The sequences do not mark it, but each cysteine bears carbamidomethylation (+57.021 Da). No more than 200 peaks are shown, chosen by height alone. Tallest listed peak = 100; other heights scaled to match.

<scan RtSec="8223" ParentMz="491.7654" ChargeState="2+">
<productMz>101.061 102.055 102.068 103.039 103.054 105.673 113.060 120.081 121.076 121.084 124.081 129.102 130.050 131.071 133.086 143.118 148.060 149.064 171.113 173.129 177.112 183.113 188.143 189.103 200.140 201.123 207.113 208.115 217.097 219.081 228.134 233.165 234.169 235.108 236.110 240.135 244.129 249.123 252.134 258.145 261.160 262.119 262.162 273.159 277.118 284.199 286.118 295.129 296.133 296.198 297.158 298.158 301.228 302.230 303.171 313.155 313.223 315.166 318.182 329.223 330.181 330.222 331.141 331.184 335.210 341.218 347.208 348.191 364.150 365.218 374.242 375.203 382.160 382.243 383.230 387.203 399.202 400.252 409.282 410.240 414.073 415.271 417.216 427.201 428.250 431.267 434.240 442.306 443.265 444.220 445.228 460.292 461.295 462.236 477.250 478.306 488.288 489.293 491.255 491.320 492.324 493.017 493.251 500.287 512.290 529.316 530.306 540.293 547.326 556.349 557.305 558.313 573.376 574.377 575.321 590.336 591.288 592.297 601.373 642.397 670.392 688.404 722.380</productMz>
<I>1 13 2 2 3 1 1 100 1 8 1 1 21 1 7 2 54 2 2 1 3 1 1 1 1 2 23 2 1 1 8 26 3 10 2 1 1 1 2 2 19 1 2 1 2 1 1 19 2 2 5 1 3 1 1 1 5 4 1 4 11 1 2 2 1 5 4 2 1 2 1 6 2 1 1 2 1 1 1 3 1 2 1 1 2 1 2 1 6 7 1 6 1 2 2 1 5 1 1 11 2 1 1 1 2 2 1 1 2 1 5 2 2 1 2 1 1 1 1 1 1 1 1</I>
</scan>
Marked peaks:
102.055	Imm-E
120.081	Imm-F
121.084	Imm-F isotope
130.050	y1-H2O
143.118	internal IG-CO
148.060	y1
149.064	y1 isotope
171.113	internal IG
173.129	internal LS-CO
183.113	internal LS-H2O
201.123	internal LS
207.113	internal SF-CO
208.115	internal SF-CO isotope
217.097	internal SF-H2O
228.134	internal IGG
233.165	a2
234.169	a2 isotope
235.108	internal SF
236.110	internal SF isotope
240.135	internal GLS-H2O
258.145	internal GLS
261.160	b2
262.162	b2 isotope
277.118	y2-H2O
295.129	y2
296.133	y2 isotope
315.166	internal GGLS
318.182	internal FIG
330.181	internal LSF-H2O
331.184	internal LSF-H2O isotope
341.218	internal IGGL
348.191	internal LSF
364.150	y3-H2O
374.242	b3
375.203	internal FIGG
382.160	y3
431.267	b4
460.292	a5
461.295	a5 isotope
488.288	b5
489.293	b5 isotope
573.376	a6
574.377	a6 isotope
601.373	b6
670.392	b7-H2O
688.404	b7
Suggested sequence: LFIGGLSFE
Conf.: 0.99
PTMs: none; Formula: C48H71N9O13; Precursor mass error: -0.9 ppm; Bonds covered: 7 of 8

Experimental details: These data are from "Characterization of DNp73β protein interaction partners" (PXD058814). Source organism: Homo sapiens. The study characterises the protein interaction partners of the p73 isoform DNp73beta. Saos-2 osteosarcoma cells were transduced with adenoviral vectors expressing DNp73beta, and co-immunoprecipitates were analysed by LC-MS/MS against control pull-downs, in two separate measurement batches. Protein digestion was performed with trypsin. Tandem mass spectra were obtained on Q Exactive HF by means of HCD fragmentation.